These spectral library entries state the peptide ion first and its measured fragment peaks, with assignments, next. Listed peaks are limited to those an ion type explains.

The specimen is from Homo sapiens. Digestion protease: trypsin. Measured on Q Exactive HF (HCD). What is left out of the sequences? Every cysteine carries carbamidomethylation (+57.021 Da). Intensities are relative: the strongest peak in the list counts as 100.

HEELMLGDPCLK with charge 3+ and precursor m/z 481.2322
102.0550 [15] E immonium | 104.0531 [54] M immonium | 110.0715 [39] H immonium | 129.1024 [56] y1-H2O
130.0862 [29] y1-NH3 | 147.1129 [51] y1 | 259.1440 [13] y4(2+) | 260.1957 [14] y2
267.1084 [31] b2 | 378.1395 [14] b3-H2O | 396.1522 [26] b3 | 420.2240 [11] y3
509.2358 [72] b4 | 517.2806 [100] y4 | 612.2783 [9] a5 | 640.2731 [40] b5
802.4127 [16] y7
ID confidence: very strong

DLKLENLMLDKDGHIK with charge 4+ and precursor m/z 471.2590
102.0554 [12] E immonium | 104.0531 [29] M immonium | 110.0715 [35] H immonium | 129.1023 [83] y1-H2O
130.0864 [32] y1-NH3 | 147.1128 [49] y1 | 201.1233 [100] a2 | 229.1185 [10] b2
242.1868 [7] y2-H2O | 260.1966 [24] y2 | 349.2026 [8] y6(2+) | 406.7170 [11] y7(2+)
423.2004 [10] internal DGHI | 463.2581 [29] y8(2+) | 527.2842 [6] b9-NH3(2+) | 527.7856 [6] b9-NH3(2+)+i
528.7771 [20] y9(2+) | 551.2944 [5] y5-H2O | 569.3054 [14] y5 | 585.3173 [6] y10(2+)
599.3412 [11] b5 | 696.3597 [6] b6-NH3 | 697.3908 [9] y6 | 706.3662 [7] b12-NH3(2+)
713.3788 [12] b6 | 812.4257 [17] y7 | 925.5088 [7] y8
ID confidence: strong
Alternatives: DIKLENLMLDKDGHIK (very weak)